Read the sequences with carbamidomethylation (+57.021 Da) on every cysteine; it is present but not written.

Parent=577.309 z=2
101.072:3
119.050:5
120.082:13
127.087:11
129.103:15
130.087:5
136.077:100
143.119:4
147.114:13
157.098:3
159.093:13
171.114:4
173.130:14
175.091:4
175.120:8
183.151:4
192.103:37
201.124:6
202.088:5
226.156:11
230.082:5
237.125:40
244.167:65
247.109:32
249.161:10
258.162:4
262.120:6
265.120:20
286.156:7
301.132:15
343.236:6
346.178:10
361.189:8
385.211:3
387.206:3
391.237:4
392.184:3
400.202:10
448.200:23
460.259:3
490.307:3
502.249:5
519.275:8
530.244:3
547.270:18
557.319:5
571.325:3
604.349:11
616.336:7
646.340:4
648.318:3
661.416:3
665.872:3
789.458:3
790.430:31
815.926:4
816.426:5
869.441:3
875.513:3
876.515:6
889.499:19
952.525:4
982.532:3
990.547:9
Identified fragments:
y1	147.114
y2	244.167
y3	343.236
y4	490.307
y5	604.349
y6	790.430
y7	889.499
y8	990.547
b2	265.120
y1-H2O	129.103
y1-NH3	130.087
y2-H2O	226.156
y6-NH3²⁺	387.206
b2-H2O	247.109
b3-H2O	346.178
a2	237.125
internal TV-CO	173.130
internal TV	201.124
internal VW-CO	258.162
internal NF	262.120
internal VW	286.156
internal WN	301.132
internal NFV	361.189
internal VWN	400.202
internal WNF	448.200
internal VWNF	547.270
immonium F	120.082
immonium Y	136.077
immonium W	159.093
Possible peptides:
- YTVWNFVPK [secure]
Modifications: none
Theoretical neutral mass: 1152.5968 Da
Explained intensity: 74%
Bond coverage: 8 of 8

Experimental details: The sample was sourced from Homo sapiens. Proteolytic enzyme: trypsin. Fragmentation technique: HCD.